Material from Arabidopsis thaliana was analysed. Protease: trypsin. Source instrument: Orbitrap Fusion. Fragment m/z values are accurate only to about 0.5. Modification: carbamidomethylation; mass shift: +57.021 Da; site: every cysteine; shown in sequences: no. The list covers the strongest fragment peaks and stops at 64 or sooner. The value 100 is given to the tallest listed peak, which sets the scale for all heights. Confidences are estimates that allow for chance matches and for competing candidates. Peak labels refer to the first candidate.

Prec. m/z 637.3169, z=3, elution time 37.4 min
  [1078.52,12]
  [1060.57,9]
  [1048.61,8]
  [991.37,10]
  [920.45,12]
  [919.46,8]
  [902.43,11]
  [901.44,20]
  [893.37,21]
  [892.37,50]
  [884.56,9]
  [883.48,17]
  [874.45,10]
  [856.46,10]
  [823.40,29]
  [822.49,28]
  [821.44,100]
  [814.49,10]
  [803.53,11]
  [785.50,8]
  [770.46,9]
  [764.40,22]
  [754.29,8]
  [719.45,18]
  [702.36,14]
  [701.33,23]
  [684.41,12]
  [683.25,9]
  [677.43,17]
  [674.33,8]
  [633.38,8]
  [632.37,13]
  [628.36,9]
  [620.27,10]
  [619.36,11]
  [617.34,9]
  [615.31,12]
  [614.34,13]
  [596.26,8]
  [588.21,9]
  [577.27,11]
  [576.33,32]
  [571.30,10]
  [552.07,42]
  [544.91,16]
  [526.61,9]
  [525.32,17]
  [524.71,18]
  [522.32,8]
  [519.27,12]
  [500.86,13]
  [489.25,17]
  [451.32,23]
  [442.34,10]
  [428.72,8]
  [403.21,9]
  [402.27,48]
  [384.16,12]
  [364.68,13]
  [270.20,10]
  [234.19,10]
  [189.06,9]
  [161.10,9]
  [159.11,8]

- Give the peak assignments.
  234.19 -> y2+, 402.27 -> y4+, 489.25 -> y5+, 576.33 -> y6+, 677.43 -> y7+, 764.40 -> y8+, 821.44 -> y9+, 892.37 -> y10+, 991.37 -> y11+, 1078.52 -> y12+, 596.26 -> y13++, 189.06 -> b2+, 519.27 -> b5+, 632.37 -> b6+, 719.45 -> b7+, 919.46 -> b9+, 617.34 -> b13++, 614.34 -> b6-H2O+, 701.33 -> b7-H2O+, 814.49 -> b8-H2O+, 901.44 -> b9-H2O+, 161.10 -> a2+, 803.53 -> b17++ or y9-H2O+, 403.21 -> y4+ M+1, 577.27 -> y6+ M+1, 822.49 -> y9+ M+1, 893.37 -> y10+ M+1, 902.43 -> b9-H2O+ M+1

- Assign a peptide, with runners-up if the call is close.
  1. TSSNELSISVAGSTSSPASK (high, 99%)

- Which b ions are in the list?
  b2, b5, b6, b7, b9 and b13.